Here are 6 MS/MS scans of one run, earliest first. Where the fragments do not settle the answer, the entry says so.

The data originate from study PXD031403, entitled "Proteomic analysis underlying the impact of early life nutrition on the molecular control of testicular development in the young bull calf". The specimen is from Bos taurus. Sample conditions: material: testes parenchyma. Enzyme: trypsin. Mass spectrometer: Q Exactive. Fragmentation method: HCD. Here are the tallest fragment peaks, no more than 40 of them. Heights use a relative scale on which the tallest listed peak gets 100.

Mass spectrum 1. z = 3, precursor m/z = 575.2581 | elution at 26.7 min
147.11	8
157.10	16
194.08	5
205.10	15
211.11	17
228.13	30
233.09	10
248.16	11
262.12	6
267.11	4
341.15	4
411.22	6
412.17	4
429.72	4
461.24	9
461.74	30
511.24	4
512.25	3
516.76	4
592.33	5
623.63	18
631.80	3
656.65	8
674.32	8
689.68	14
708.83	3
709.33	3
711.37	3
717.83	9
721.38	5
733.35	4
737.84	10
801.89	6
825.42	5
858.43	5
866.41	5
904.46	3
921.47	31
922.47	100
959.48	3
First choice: none found
Observed mass: 1722.752 Da

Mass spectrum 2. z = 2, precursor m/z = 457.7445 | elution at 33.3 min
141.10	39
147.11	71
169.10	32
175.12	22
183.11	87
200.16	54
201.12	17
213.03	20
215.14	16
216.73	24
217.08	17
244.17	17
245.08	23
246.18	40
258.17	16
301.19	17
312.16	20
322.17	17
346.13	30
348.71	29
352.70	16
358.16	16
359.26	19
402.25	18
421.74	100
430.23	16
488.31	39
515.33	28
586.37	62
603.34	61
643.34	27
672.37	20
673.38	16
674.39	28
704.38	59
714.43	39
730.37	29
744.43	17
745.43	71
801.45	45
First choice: no confident match
Observed mass: 913.474 Da

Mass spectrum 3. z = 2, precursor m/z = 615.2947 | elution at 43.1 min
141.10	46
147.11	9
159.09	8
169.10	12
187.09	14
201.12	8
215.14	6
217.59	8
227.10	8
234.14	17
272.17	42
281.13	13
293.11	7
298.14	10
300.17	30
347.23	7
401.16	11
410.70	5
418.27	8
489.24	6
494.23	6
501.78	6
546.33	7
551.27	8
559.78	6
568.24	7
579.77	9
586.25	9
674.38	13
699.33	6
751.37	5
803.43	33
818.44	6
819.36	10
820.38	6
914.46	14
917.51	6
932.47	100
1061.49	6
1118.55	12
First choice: APEIANSHVEY (0.75); or something unlisted (0.25)
Observed mass: 1228.575 Da
Annotation:
141.10	a2
169.10	b2
293.11	y2-H2O
298.14	b3
410.70	b8^2+
579.77	y10^2+
819.36	y7
820.38	b8
1061.49	y9

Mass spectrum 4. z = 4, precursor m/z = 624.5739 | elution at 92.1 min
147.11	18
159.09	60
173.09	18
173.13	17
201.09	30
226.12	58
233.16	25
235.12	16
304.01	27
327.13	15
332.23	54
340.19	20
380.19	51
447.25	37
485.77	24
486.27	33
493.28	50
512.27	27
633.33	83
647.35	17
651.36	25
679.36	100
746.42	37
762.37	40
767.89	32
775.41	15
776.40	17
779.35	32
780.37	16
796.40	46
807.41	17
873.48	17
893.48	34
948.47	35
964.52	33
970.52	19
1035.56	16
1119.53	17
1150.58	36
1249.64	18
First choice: IEHLWPQGPSTVDAAFLWDK[+57.0215]K (0.90)
Mass error: +0.8 ppm | Cleavages seen: 16 of 20 | Observed mass: 2494.266 Da
Annotation:
147.11	y1
159.09	imm W
226.12	internal-PQ
332.23	y2
340.19	b5^2+
380.19	b3
447.25	y3
493.28	b4
512.27	y13^3+
633.33	y4
651.36	a5
679.36	b5
746.42	y5
767.89	y13^2+
776.40	b6
796.40	y14^2+
893.48	y6
964.52	y7
1035.56	y8
1150.58	y9
1249.64	y10

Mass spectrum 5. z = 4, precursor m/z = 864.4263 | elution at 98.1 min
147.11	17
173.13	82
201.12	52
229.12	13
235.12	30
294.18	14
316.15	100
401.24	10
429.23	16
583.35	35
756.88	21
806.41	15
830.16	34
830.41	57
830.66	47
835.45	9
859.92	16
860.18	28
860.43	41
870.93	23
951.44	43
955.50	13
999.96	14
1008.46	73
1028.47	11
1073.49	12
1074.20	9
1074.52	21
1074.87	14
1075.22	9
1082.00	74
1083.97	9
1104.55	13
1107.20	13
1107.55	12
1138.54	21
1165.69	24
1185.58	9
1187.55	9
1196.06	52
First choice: HPPEDGKPNYLN[+0.9840]C[+57.0215]YVYGFHPPQIEIDLLK (0.20); or HPPEDGKPN[+0.9840]YLNC[+57.0215]YVYGFHPPQIEIDLLK (0.15); or something unlisted (0.65)
Localization is not certain.
Observed mass: 3453.676 Da
Annotation under the best match:
147.11	y1
235.12	b2
583.35	y10^2+
830.16	y28^4+
830.41	y28^4+ iso1
830.66	y28^4+ iso2
835.45	y14^2+
859.92	precursor-H2O^4+
860.18	precursor-NH3^4+
860.43	precursor-NH3^4+ iso1
1074.20	y27^3+
1165.69	y10

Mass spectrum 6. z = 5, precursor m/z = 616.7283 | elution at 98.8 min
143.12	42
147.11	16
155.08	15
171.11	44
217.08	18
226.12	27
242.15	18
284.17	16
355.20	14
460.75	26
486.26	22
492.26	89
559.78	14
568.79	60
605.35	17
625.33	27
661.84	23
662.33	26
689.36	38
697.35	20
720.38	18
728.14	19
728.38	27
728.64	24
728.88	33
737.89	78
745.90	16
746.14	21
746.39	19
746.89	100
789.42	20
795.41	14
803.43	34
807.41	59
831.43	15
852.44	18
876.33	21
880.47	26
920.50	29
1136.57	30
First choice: VAAALTK[+58.0055]AVEHLDDLPGALSELSDLHAHK (0.60); or something unlisted (0.40)
Observed mass: 3078.605 Da
Annotation:
143.12	a2
147.11	y1
155.08	internal-PG
171.11	b2
217.08	internal-SE
226.12	internal-PGA
242.15	b3
284.17	y2
460.75	y8^2+
486.26	internal-K[+58.0055]AVE
559.78	y10-H2O^2+
568.79	y10^2+
605.35	y5
625.33	y11^2+
720.38	y6
728.88	y14-H2O^2+
737.89	y14^2+
746.89	b14^2+
803.43	b15^2+
807.41	y7
880.47	b17^2+
920.50	y8
1136.57	y10